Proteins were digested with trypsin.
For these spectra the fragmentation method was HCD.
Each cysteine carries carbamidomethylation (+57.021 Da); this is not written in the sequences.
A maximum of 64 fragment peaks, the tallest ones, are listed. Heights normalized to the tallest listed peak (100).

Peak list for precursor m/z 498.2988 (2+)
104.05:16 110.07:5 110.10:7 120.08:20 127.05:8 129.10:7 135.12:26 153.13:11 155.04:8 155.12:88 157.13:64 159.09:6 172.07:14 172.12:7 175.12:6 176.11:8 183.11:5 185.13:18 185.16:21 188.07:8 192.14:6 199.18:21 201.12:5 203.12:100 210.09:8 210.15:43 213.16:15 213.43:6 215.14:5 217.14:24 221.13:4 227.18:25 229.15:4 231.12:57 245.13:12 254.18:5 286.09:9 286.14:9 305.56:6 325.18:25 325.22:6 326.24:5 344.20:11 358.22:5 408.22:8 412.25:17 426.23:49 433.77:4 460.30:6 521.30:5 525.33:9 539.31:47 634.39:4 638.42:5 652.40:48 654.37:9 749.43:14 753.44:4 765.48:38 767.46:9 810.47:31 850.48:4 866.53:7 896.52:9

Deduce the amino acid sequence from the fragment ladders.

Precursor neutral mass is 994.583 Da (m/z 498.2988, charge state 2+).

y series from the C-terminal end, starting value H2O + H+ (19.018):
y1 153.13: +134.11 = K(+6.02)
y2 210.15: +57.02 = G
y3 325.18: +115.03 = D
y4 426.23: +101.05 = T
y5 539.31: +113.08 = L/I
y6 652.40: +113.09 = L/I
y7 765.48: +113.08 = L/I
y8 896.52: +131.04 = M
Interval from the last y ion to the full peptide (MH+): 99.07 = V

b ladder (N-terminus first), start = proton (1.007):
b2 231.12: +230.11 = possibly M + V (order not shown)
b3 344.20: +113.08 = L/I

It matches VMILITDGK(+6.02), which is 994.583 Da by calculation. The mass differences alone cannot distinguish L from I.

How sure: almost certain
Peak assignments:
immonium M	104.05
y1-H2O	135.12
y1	153.13
y2-H2O	192.14
internal IL-CO	199.18
a2	203.12
y2	210.15
internal IT	215.14
internal MI-CO	217.14
internal IL	227.18
b2	231.12
internal MI	245.13
y3	325.18
b3	344.20
internal MIL	358.22
y4-H2O	408.22
y4	426.23
y5-H2O	521.30
y5	539.31
y6-H2O	634.39
y6	652.40
y7	765.48
y8	896.52